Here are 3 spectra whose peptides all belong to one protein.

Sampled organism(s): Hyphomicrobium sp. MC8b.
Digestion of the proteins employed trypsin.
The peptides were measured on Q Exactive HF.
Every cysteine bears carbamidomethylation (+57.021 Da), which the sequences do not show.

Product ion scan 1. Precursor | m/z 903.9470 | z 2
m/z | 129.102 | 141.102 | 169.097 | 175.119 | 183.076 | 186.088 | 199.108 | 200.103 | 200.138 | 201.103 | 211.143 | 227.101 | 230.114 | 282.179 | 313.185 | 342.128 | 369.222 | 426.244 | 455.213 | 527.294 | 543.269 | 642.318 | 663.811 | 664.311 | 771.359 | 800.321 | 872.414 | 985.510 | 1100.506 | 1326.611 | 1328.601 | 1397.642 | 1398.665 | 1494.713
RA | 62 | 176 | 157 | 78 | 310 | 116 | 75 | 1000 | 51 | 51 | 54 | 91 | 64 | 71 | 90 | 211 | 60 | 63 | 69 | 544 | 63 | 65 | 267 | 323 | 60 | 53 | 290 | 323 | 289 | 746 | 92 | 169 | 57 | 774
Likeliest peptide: AQLPAPEDLTEDTGPPR
Est. probability: 99%
Alternatives: none
Peaks accounted for:
- y1, 175.119
- y3, 369.222
- y4, 426.244
- y5, 527.294
- y6, 642.318
- y7, 771.359
- y8, 872.414
- y9, 985.510
- y10, 1100.506
- y12, 1326.611
- y12^2+, 663.811
- y13, 1397.642
- y14, 1494.713
- b2, 200.103
- b3, 313.185
- b2-17, 183.076
- internal-PA-28, 141.102
- internal-PA, 169.097
- internal-PE-28, 199.108
- internal-LP, 211.143
- internal-PE, 227.101
- internal-LPA, 282.179
- internal-PED, 342.128
- internal-PEDL, 455.213
- y12^2+ isotope, 664.311

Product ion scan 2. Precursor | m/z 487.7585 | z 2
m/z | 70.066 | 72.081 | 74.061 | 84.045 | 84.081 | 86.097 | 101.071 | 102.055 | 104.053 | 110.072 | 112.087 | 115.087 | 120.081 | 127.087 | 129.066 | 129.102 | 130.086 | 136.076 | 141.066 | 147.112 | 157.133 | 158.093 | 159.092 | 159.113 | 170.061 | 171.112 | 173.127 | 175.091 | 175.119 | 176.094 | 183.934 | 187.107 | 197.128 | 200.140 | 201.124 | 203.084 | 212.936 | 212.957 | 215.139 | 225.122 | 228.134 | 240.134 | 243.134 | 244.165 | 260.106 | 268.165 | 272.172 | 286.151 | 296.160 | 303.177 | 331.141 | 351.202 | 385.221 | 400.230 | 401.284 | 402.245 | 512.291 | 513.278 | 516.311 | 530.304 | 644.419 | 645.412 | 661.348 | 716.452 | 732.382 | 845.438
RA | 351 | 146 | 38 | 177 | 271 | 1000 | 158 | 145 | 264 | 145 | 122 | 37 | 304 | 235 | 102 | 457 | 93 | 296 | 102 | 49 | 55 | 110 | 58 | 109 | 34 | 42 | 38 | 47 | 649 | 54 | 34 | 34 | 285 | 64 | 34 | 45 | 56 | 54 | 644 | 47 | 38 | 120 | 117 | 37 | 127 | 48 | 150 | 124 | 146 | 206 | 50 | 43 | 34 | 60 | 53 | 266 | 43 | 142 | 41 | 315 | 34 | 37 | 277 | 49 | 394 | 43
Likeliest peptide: ELAMQVQR
Est. probability: 99%
Alternatives: none
Peaks accounted for:
- y1, 175.119
- y2, 303.177
- y3, 402.245
- y4, 530.304
- y5, 661.348
- y6, 732.382
- b2, 243.134
- y1-17, 158.093
- y2-17, 286.151
- y3-17, 385.221
- y4-18, 512.291
- y4-17, 513.278
- b2-18, 225.122
- b3-18, 296.160
- a1, 102.055
- a2, 215.139
- internal-AM-28, 175.091
- internal-QV-28, 200.140
- internal-AM, 203.084
- internal-QV, 228.134
- internal-MQ, 260.106
- internal-AMQ, 331.141
- imm. V, 72.081
- imm. E-18, 84.045
- imm. L/I, 86.097
- imm. Q, 101.071
- imm. M, 104.053
- imm. R-17, 112.087

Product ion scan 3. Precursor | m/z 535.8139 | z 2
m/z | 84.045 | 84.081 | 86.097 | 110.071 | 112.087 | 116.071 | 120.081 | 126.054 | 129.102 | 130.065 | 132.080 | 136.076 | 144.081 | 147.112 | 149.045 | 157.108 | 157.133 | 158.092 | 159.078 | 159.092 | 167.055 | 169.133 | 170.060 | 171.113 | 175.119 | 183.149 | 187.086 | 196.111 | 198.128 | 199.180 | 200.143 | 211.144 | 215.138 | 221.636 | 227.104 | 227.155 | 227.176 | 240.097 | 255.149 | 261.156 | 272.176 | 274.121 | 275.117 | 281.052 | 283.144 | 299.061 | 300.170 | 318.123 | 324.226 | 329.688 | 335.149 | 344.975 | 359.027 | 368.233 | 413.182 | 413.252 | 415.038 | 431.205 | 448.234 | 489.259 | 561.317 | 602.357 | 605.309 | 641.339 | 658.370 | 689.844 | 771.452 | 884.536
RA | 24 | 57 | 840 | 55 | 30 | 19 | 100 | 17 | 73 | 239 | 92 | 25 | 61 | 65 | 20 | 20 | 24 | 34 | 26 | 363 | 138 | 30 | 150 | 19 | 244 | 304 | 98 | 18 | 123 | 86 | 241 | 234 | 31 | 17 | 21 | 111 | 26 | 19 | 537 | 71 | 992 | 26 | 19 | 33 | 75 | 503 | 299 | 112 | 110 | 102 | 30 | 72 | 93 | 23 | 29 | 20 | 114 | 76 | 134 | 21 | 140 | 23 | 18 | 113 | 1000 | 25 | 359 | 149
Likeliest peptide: WLLPLLCR
Est. probability: 99%
Alternatives: none
Peaks accounted for:
- y1, 175.119
- y2, 335.149
- y3, 448.234
- y4, 561.317
- y5, 658.370
- y5^2+, 329.688
- y6, 771.452
- y7, 884.536
- b2, 300.170
- b3, 413.252
- y1-18, 157.108
- y1-17, 158.092
- y2-17, 318.123
- y3-17, 431.205
- y5-17, 641.339
- a2, 272.176
- internal-LP-28, 183.149
- internal-LL-28, 199.180
- internal-LP, 211.144
- internal-LL, 227.176
- internal-LC, 274.121
- internal-LLP, 324.226
- imm. L/I, 86.097
- imm. R-17, 112.087
- imm. W, 159.092

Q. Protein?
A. ATP-dependent RNA helicase DeaD (SAMN04488557_3568, A0A1I7NU21, Hyphomicrobium facile).

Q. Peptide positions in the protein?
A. ELAMQVQR (84-91), AQLPAPEDLTEDTGPPR (425-441), WLLPLLCR (507-514).

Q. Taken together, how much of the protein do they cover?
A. 33 of the 646 residues, or 5%.